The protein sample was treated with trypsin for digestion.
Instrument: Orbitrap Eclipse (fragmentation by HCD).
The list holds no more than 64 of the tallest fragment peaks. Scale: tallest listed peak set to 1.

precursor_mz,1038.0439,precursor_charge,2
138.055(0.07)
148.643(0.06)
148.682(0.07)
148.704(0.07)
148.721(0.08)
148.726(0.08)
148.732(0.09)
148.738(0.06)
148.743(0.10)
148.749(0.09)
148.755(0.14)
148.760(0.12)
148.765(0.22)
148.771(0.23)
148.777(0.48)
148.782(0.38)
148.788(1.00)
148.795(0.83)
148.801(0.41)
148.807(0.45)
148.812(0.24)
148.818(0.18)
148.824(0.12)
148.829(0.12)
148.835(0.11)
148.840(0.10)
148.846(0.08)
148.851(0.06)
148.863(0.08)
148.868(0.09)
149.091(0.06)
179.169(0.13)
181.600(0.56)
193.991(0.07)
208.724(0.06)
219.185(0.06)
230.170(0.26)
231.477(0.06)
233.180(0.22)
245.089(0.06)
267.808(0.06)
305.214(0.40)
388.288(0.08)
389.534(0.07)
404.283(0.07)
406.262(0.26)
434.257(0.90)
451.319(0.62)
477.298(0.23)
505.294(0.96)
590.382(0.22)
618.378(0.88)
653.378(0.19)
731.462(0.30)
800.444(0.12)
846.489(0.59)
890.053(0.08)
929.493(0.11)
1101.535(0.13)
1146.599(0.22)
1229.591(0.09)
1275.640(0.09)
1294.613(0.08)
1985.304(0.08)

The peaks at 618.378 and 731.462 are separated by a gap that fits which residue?
That is a gap of 113.084, so it matches leucine or isoleucine (L/I) (residue mass 113.084).

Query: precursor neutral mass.
The neutral mass is 2074.073 Da, from (m/z − 1.00728) × 2.

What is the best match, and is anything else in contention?
1) (+304.21)-EALIDQGDEFSDK(+304.21), almost certain

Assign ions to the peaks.
  305.21 cleaved tag
  406.26 a1
  434.26 b1
  451.32 y1
  477.30 a2
  505.29 b2
  590.38 a3
  618.38 b3
  653.38 y3
  731.46 b4
  800.44 y4
  846.49 b5
  929.49 y5
  1101.54 y7
  1146.60 b8
  1229.59 y8
  1275.64 b9

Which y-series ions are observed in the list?
y1, y3, y4, y5, y7 and y8.

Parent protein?
Cytochrome P450 2C70 (Cyp2c70, Q91W64), residues 85 to 97.

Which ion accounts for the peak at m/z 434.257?
m/z 434.257 is identified as b1, representing the first residue (E), charge 1+.

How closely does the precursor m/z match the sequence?
The calculated m/z is 1038.0431, so the error is +0.8 ppm.